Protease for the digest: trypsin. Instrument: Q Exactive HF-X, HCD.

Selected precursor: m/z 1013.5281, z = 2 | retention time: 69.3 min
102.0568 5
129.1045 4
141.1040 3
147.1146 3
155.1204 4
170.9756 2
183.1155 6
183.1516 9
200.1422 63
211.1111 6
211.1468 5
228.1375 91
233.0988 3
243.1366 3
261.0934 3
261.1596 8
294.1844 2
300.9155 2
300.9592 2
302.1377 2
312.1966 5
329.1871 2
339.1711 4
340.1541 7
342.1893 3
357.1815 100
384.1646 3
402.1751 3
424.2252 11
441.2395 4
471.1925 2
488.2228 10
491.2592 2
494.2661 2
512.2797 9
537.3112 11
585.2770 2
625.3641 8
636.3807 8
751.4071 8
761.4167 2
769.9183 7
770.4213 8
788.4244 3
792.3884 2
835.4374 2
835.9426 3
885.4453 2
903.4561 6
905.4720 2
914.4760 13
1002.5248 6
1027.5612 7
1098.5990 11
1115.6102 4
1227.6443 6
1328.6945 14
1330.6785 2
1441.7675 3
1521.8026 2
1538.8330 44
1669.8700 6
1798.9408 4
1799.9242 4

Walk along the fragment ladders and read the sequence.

From precursor m/z 1013.5281 and charge 2+, the neutral mass comes to 2025.042 Da.

y ladder as read from the C-terminus, with water plus a proton (19.018) as the base:
y1 147.1146: +128.0968 = K
y2 261.1596: +114.0450 = N
y3 424.2252: +163.0656 = Y
y4 537.3112: +113.0860 = L/I
y5 636.3807: +99.0695 = V
y6 751.4071: +115.0264 = D
y7 914.4760: +163.0689 = Y
y8 1027.5612: +113.0852 = L/I
y9 1098.5990: +71.0378 = A
y10 1227.6443: +129.0453 = E
y11 1328.6945: +101.0502 = T
y12 1441.7675: +113.0730 = L/I
y13 1538.8330: +97.0655 = P
y14 1669.8700: +131.0370 = M
Delta (MH+ - last y): 356.18 = a gap, not read here

b ladder, starting at 1.007 for a proton, read from the N-terminus:
b2 228.1375: +227.1302 = a mass that would fit A + R, or L/I + N, or Q + V
b3 357.1815: +129.0440 = E
b4 488.2228: +131.0413 = M
b5 585.2770: +97.0542 = P

Partial sequence: (227.1302 Da)EMPLTEALYDVLYNK. Mass does not tell L from I, so L stands for either.

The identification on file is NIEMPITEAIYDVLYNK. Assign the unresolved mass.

NI accounts for the 227.1302 gap (calc. 227.127).
Its calculated mass is 2025.013 Da, and the precursor gives 2025.042.

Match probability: 99%
Peak labels:
147.1146 → y1+
261.1596 → y2+
424.2252 → y3+
537.3112 → y4+
636.3807 → y5+
751.4071 → y6+
914.4760 → y7+
1027.5612 → y8+
1098.5990 → y9+
1227.6443 → y10+
1328.6945 → y11+
1441.7675 → y12+
1538.8330 → y13+
769.9183 → y13++
1669.8700 → y14+
835.4374 → y14++
228.1375 → b2+
357.1815 → b3+
488.2228 → b4+
585.2770 → b5+
129.1045 → y1-H2O+
1521.8026 → y13-NH3+
211.1111 → b2-NH3+
339.1711 → b3-H2O+
340.1541 → b3-NH3+
471.1925 → b4-NH3+
200.1422 → a2+
329.1871 → a3+
183.1516 → internal PI-CO
211.1468 → internal PI
233.0988 → internal EM-CO
243.1366 → internal IE
261.0934 → internal EM
294.1844 → internal PIT-H2O
302.1377 → internal TEA
312.1966 → internal PIT
342.1893 → internal MPI
441.2395 → internal PITE
491.2592 → internal IYDV
512.2797 → internal PITEA
625.3641 → internal PITEAI
102.0568 → imm. E
770.4213 → y13++ isotope
835.9426 → y14++ isotope